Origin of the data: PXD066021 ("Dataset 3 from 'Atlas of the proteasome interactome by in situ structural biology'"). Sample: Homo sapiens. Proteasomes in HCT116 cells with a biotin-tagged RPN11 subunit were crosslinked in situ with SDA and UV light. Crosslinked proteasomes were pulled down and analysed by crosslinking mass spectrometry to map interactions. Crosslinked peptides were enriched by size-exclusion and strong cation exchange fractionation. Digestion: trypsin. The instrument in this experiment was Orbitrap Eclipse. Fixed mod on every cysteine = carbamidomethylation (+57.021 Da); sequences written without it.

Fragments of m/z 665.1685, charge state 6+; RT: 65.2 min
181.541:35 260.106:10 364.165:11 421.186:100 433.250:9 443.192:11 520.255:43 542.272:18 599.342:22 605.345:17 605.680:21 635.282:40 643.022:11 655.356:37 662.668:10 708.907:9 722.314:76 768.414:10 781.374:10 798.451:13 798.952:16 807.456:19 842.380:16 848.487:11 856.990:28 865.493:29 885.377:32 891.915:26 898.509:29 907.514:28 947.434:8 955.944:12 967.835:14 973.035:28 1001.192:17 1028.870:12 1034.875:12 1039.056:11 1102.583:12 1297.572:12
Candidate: YQIHIPLPPKIDPTVTMMQVEEKPDVTYSDVGGCK
Match confidence: 99%
Modified residues: only the fixed ones; Formula: C177H281N43O55S3; Theoretical neutral mass: 3984.9675 Da; Bonds covered: 18 of 34; Protein match: 26S proteasome regulatory subunit 7 (PSMC2, P35998); Residues: 147-181; Taxon: Homo sapiens; Order not shown by the fragments: Y1-H4, P6-L7, P8-T14, E21-K23, P24-D25, V26-T27, G33-K35
Identified fragments: 260.106 -> internal MQ, 364.165 -> y3, 421.186 -> y4, 433.250 -> b7^2, 443.192 -> y8^2, 520.255 -> y5, 542.272 -> b4, 605.345 -> b16^3, 605.680 -> b16^3 13C, 635.282 -> y6, 655.356 -> b5, 722.314 -> y7, 768.414 -> b20^3, 798.451 -> b14-18^2, 798.952 -> b14-18^2 13C, 807.456 -> b14^2, 842.380 -> y15^2, 856.990 -> b15^2, 865.493 -> b7, 885.377 -> y8, 891.915 -> y16^2, 898.509 -> b16-18^2, 907.514 -> b16^2, 947.434 -> y17-17^2, 955.944 -> y17^2, 967.835 -> b25^3, 973.035 -> b17^2, 1102.583 -> b19^2, 1297.572 -> y12